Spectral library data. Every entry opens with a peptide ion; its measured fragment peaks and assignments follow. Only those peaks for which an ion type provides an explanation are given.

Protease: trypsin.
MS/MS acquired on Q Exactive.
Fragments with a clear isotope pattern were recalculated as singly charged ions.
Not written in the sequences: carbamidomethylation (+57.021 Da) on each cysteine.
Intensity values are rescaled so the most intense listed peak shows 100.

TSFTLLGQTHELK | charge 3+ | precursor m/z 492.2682
101.071|8 = immonium Q,
102.055|4 = immonium E,
110.071|26 = immonium H,
120.081|100 = immonium F,
129.102|28 = y1-H2O,
130.086|19 = y1-NH3,
147.112|28 = y1,
161.092|53 = a2,
171.076|6 = b2-H2O,
187.144|46 = internal-TL-CO,
189.087|24 = b2,
197.128|3 = internal-TL-H2O,
199.180|13 = internal-LL-CO,
207.112|19 = internal-SF-CO,
215.138|19 = internal-TL,
221.128|14 = internal-FT-CO,
227.175|4 = internal-LL,
231.113|19 = internal-FT-H2O,
235.106|6 = internal-SF,
249.123|13 = internal-FT,
260.196|11 = y2,
267.109|8 = internal-HE,
318.145|16 = b3-H2O,
336.155|5 = b3,
368.157|6 = internal-THE,
371.228|4 = y3-H2O,
389.238|5 = y3,
526.294|11 = y4,
627.338|13 = y5,
812.423|55 = y7,
925.507|45 = y8,
1038.586|9 = y9
Certainty: 0.99

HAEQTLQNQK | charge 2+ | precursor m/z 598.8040
101.071|12 = immonium Q,
110.071|100 = immonium H,
129.102|23 = y1-H2O,
130.086|11 = y1-NH3,
147.112|16 = y1,
181.107|36 = a2,
209.102|73 = b2,
243.109|10 = internal-QN,
257.160|7 = y2-H2O,
258.144|16 = y2-NH3,
275.170|4 = y2,
320.134|23 = b3-H2O,
331.665|4 = b6-H2O++,
338.144|8 = b3,
372.184|6 = y3-NH3,
389.212|16 = y3,
438.207|3 = a4,
466.198|10 = b4,
499.255|5 = y4-H2O,
500.247|8 = y4-NH3,
517.265|5 = y4,
549.238|9 = b5-H2O,
567.248|9 = b5,
630.350|5 = y5,
662.319|10 = b6-H2O,
680.331|14 = b6,
731.394|6 = y6,
808.387|13 = b7,
859.445|4 = y7,
922.426|4 = b8,
988.504|20 = y8,
1042.500|3 = y9-NH3,
1059.538|15 = y9
Certainty: 0.99

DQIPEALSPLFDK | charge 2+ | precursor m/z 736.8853
101.072|3 = immonium Q,
120.081|21 = immonium F,
129.102|9 = y1-H2O,
130.086|8 = y1-NH3,
147.113|10 = y1,
157.134|3 = internal-AL-CO,
173.129|3 = internal-LS-CO,
183.113|2 = internal-LS-H2O,
183.149|5 = internal-IP-CO,
185.129|6 = internal-AL,
199.107|10 = internal-PE-CO,
201.124|2 = internal-LS,
211.144|5 = internal-IP,
216.098|5 = a2,
226.082|8 = b2-H2O,
227.066|17 = b2-NH3,
227.102|13 = internal-PE,
242.150|5 = internal-QI,
244.092|100 = b2,
298.140|11 = internal-PEA,
298.174|2 = internal-LSP,
357.176|6 = b3,
358.212|3 = internal-PLF,
409.207|6 = y3,
473.239|1 = internal-PLFD,
498.257|2 = internal-PEALS,
619.344|21 = y5,
706.380|10 = y6,
890.496|10 = y8,
1019.540|4 = y9,
1116.594|43 = y10
Certainty: 0.99

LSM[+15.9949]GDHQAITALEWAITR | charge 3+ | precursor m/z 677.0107
101.071|7 = immonium Q,
102.055|3 = immonium E,
110.071|30 = immonium H,
145.096|8 = internal-TA-CO,
157.133|16 = internal-AI-CO,
158.093|3 = y1-NH3,
159.091|34 = immonium W,
173.091|11 = internal-TA,
173.128|11 = a2,
175.119|22 = y1,
185.127|9 = internal-AI,
197.128|7 = internal-IT-H2O,
201.123|12 = b2,
215.139|9 = internal-IT,
243.133|7 = internal-LE,
258.124|7 = internal-WA,
259.140|9 = y2-NH3,
268.165|4 = internal-AIT-H2O,
276.165|16 = y2,
286.175|6 = internal-AIT,
389.250|25 = y3,
460.286|56 = y4,
562.258|5 = b11-H2O++,
629.339|12 = y5-NH3,
646.365|100 = y5,
757.393|9 = y6-H2O,
775.406|83 = y6,
785.320|12 = b7,
792.363|4 = b8-CH4SO,
828.364|13 = a8,
856.357|43 = b8,
888.491|43 = y7,
941.447|14 = a9,
959.529|17 = y8,
969.443|5 = b9,
1052.476|19 = b10-H2O,
1060.572|33 = y9,
1070.489|8 = b10,
1141.526|8 = b11
Certainty: 0.99